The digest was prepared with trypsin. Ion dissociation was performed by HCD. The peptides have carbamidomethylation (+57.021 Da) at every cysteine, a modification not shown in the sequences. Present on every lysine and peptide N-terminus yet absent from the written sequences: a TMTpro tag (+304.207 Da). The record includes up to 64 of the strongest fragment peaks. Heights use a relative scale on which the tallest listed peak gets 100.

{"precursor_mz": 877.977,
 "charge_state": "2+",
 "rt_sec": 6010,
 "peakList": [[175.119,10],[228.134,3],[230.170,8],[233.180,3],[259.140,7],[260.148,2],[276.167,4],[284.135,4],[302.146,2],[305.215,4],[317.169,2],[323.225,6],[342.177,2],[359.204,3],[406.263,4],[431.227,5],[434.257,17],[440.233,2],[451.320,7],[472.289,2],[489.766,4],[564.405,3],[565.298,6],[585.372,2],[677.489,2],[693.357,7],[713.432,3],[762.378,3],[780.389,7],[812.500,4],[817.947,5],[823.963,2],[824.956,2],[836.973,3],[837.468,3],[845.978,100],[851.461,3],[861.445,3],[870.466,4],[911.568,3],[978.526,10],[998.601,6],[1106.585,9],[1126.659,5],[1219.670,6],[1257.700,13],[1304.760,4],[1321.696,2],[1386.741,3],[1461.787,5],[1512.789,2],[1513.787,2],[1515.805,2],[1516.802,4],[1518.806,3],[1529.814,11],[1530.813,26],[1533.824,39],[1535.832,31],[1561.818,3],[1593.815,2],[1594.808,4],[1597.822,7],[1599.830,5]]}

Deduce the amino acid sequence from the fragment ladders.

The neutral mass is 1753.939 Da for the 2+ precursor at m/z 877.977.

Here is the y series, read from the C-terminus and starting from water plus a proton (19.018):
y1 175.119: +156.101 = R
y2 276.167: +101.048 = T
y ion 1321.696: +1045.529 = a gap that this step does not resolve
Last y ion to MH+: 433.25 = E with the terminal +304.21

b ladder, read from the N-terminal end, beginning with a proton (1.007):
b1 434.257: +433.250 = E with the terminal +304.21
b2 565.298: +131.041 = M
b3 693.357: +128.059 = Q
b4 780.389: +87.032 = S
b6 978.526: +198.137 = maybe V + V
b7 1106.585: +128.059 = Q
b8 1219.670: +113.085 = L/I

Between the cleavages of b 1219.670 and y 276.167, by the precursor mass: 260.12 = perhaps L/I + M(+15.99), or P + Y (order unknown)

Putting the steps together: EMQS(198.137 Da)QL(260.12 Da)TR. This is not a full sequence. Any L could be I.

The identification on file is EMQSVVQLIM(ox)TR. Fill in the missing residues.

198.137 Da is VV, whose residues add up to 198.137.
260.12 Da is IM(ox), whose residues add up to 260.119.
Calculated mass 1753.939 Da; observed 1753.939 Da.

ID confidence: very strong, 99%
Peaks accounted for: 175.119 (y1), 259.140 (y2-17), 276.167 (y2), 305.215 (cleaved tag), 359.204 (y3-64), 406.263 (a1), 434.257 (b1), 472.289 (y4-64), 565.298 (b2), 585.372 (y5-64), 693.357 (b3), 713.432 (y6-64), 762.378 (b4-18), 780.389 (b4), 812.500 (y7-64), 845.978 (p-64^2), 861.445 (b5-18), 911.568 (y8-64), 978.526 (b6), 998.601 (y9-64), 1106.585 (b7), 1126.659 (y10-64), 1219.670 (b8), 1257.700 (y11-64), 1321.696 (y11), 1461.787 (b10-18)